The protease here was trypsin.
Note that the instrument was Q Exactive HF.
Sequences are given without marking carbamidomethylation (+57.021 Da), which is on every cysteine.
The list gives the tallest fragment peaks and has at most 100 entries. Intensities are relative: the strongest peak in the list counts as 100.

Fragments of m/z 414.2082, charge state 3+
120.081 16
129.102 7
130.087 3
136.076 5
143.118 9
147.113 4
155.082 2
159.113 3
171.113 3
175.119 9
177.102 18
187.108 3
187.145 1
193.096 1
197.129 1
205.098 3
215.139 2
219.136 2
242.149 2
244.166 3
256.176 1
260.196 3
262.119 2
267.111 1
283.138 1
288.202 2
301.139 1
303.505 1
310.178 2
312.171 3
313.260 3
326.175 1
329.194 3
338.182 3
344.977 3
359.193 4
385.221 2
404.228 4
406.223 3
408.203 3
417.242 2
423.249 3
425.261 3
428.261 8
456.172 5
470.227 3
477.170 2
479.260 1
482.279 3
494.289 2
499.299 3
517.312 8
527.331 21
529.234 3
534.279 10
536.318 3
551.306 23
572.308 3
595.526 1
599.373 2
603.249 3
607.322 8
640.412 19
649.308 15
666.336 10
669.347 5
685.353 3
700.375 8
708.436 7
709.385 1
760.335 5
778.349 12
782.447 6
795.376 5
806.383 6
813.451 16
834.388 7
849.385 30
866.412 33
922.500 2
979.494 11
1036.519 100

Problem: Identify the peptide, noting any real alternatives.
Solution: GFGIAEDGRYR
How sure: 0.99

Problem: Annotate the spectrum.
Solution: 1036.519 y9 | 866.412 y7 | 849.385 y7-NH3 | 551.306 y4 | 177.102 a2 | 120.081 imm(F) | 649.308 y5-NH3 | 778.349 y6-NH3 | 979.494 y8 | 534.279 y4-NH3 | 666.336 y5 | 175.119 y1 | 143.118 internal GI-CO | 795.376 y6 | 136.076 imm(Y) | 171.113 internal GI | 338.182 y2 | 205.098 b2 | 408.203 precursor-H2O+++ | 242.149 internal GIA | 262.119 b3 | 494.289 y3

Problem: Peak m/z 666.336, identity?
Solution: mz=666.336; ion=y5; description=the last 5 residues (DGRYR), charge 1+

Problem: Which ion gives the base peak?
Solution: Identity of m/z 1036.519: y9 - the last 9 residues (GIAEDGRYR), charge 1+.